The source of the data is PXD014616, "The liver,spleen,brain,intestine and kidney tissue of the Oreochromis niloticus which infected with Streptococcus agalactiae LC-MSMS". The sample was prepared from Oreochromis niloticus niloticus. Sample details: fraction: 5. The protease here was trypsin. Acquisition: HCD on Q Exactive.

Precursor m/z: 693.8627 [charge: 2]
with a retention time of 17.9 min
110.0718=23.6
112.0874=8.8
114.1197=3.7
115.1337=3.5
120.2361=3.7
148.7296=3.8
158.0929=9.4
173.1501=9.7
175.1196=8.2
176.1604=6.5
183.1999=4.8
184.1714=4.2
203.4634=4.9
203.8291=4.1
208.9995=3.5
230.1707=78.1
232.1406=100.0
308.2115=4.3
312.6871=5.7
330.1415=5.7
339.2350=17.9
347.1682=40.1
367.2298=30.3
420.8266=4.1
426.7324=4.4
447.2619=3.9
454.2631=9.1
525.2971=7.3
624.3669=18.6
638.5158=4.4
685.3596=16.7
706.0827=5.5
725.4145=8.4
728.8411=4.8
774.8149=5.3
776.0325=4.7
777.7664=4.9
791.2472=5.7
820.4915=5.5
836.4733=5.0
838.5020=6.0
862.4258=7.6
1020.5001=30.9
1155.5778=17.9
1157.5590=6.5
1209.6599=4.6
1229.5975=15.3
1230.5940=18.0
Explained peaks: 175.1196 = y1, 232.1406 = y2, 347.1682 = y3, 862.4258 = y8, 1020.5001 = y10, 367.2298 = b1, 454.2631 = b2, 525.2971 = b3, 624.3669 = b4, 725.4145 = b5, 838.5020 = b6, 1155.5778 = b9, 158.0929 = y1-NH3, 330.1415 = y3-NH3, 820.4915 = b6-H2O, 339.2350 = a1, 685.3596 = parent-NH3²⁺, 110.0718 = immonium H, 112.0874 = immonium R-NH3, 230.1707 = cleaved tag
Likeliest peptide: [TMT6plex]-HSAVTISDDGR
Est. probability: 99%
Elemental formula: C54[13C]4H96N17[15N]O21; Calculated mass: 1385.7102 Da; Intensity explained: 74%; Bonds covered: 9 of 10; Source protein: Prolyl endopeptidase (LOC100708802, A0A669C126); Observed mass: 1385.711 Da; Order not shown by the fragments: S7-D8